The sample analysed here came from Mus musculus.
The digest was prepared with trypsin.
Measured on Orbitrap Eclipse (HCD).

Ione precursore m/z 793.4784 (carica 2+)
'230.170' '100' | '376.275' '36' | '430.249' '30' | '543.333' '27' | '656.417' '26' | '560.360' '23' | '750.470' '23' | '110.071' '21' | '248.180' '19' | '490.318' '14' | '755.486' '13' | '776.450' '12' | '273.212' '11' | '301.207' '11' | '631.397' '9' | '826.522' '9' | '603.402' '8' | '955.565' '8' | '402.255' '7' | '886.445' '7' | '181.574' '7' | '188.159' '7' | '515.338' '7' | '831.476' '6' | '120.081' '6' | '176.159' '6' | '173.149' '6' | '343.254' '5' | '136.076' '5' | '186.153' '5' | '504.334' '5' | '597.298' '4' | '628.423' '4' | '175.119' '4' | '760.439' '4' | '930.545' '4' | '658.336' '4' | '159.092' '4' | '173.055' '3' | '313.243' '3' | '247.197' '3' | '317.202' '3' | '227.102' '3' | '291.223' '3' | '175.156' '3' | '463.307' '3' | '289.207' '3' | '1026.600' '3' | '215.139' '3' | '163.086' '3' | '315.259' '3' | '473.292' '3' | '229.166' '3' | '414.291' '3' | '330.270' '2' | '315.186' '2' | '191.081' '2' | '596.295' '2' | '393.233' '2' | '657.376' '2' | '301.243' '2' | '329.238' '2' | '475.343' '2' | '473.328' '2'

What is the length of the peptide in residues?
Residue count: 11.

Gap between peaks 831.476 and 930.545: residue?
Difference 99.069, in line with valine (V) (residue mass 99.068).

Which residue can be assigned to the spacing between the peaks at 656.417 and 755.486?
The spacing of 99.069 matches valine (V), whose residue mass is 99.068.

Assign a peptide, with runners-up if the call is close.
[TMT6plex]-AELLVAEAPSK[TMT6plex]
Chance of being right: 0.99

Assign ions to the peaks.
376.275,y1
463.307,y2
560.360,y3
631.397,y4
760.439,y5
831.476,y6
930.545,y7
301.207,b1
430.249,b2
543.333,b3
656.417,b4
755.486,b5
826.522,b6
955.565,b7
1026.600,b8
273.212,a1
402.255,a2
515.338,a3
628.423,a4
230.170,tag ion

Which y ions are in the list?
y1, y2, y3, y4, y5, y6 and y7.

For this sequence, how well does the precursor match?
We calculate m/z 793.4819, so the error is -4.4 ppm.

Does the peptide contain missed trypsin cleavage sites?
Zero.